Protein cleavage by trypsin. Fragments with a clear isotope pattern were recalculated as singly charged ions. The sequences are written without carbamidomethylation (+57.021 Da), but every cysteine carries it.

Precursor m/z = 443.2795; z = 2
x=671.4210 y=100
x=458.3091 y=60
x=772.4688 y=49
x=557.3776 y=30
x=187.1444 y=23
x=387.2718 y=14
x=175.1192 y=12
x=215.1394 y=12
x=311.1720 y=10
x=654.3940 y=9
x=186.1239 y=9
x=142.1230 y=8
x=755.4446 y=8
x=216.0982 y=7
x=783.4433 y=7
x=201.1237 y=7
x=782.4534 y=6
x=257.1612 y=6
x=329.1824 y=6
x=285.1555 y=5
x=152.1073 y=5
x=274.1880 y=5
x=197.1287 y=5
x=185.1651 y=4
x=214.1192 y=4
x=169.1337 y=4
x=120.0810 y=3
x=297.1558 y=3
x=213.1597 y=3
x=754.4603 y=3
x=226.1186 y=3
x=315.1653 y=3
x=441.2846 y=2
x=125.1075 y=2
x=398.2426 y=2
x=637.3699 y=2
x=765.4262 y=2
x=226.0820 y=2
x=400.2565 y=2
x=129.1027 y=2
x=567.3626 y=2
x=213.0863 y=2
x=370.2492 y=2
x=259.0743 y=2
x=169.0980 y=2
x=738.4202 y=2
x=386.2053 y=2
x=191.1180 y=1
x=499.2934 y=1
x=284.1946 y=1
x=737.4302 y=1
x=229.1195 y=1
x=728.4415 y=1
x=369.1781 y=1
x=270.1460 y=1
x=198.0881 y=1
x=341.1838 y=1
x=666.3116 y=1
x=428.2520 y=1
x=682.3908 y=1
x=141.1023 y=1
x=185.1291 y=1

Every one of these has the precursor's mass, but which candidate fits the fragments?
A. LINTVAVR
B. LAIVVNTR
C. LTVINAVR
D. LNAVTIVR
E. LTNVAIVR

LTNVAIVR, choice E. Matched b and y ions by option: 3 for A, 3 for B, 5 for C, 6 for D and 11 for E.

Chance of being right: 99%
What each peak is: y1 +R 175.1192, y2 +V 274.1880, y3 +I 387.2718, y4 +A 458.3091, y5 +V 557.3776, y6 +N 671.4210, y7 +T 772.4688, b2 +LT 215.1394, b3 +N 329.1824, b4 +V 428.2520, b5 +A 499.2934, y2-NH3 257.1612, y3-NH3 370.2492, y4-NH3 441.2846, y6-NH3 654.3940, y7-H2O 754.4603, y7-NH3 755.4446, b2-H2O 197.1287, b3-H2O 311.1720, a2 187.1444, a4 400.2565, AI internal 185.1291, IV-CO internal 185.1651, NV-CO internal 186.1239, TN-H2O internal 198.0881, IV internal 213.1597, NV internal 214.1192, TN internal 216.0982, NVA internal 285.1555, TNV-H2O internal 297.1558, TNV internal 315.1653, TNVA internal 386.2053, NVAI internal 398.2426